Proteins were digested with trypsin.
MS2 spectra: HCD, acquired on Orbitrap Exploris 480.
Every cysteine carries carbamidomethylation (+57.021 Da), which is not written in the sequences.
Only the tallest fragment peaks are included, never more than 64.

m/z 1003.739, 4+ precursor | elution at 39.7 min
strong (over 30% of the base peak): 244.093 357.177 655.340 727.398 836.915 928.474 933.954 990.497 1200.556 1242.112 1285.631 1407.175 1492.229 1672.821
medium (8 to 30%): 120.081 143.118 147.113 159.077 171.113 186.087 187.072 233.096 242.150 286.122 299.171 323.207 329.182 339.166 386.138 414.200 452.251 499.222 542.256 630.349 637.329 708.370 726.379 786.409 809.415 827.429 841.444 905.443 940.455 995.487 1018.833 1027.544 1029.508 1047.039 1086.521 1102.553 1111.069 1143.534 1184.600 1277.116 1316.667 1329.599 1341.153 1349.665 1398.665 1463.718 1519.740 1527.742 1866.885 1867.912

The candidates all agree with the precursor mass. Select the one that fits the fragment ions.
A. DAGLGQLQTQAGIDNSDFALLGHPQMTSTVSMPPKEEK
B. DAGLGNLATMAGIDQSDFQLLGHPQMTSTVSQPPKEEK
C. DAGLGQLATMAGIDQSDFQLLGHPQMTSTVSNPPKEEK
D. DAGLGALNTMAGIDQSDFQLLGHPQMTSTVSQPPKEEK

Chosen: C (DAGLGQLATMAGIDQSDFQLLGHPQMTSTVSNPPKEEK). Matches among the b and y ions: 9 for A, 7 for B, 33 for C and 7 for D.

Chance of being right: 99%
Interpreted peaks:
mz,ion
120.081,imm F
143.118,int. GL-CO
147.113,y1
159.077,a2
171.113,int. GL
186.087,int. GQ
187.072,b2
233.096,int. TM
242.150,int. QL
244.093,b3
299.171,int. LGQ
323.207,int. PPK
329.182,a4
339.166,b4-H2O
357.177,b4
414.200,b5
452.251,int. PPKE
542.256,b6
630.349,y5
637.329,b7-H2O
655.340,b7
708.370,b8-H2O
726.379,b8
727.398,y6
809.415,b9-H2O
827.429,b9
836.915,y15++
841.444,y7
905.443,y16++
928.474,y8
933.954,y17++
940.455,b10-H2O
990.497,y18++
1018.833,y28+++
1027.544,y9
1029.508,b11
1047.039,y19++
1086.521,b12
1102.553,y20-NH3++
1111.069,y20++
1184.600,y21++
1242.112,y22++
1277.116,y23-NH3++
1285.631,y23++
1316.667,y12
1341.153,y24-NH3++
1349.665,y24++
1398.665,y25-NH3++
1407.175,y25++
1463.718,y26++
1492.229,y27++
1527.742,y28++
1672.821,y15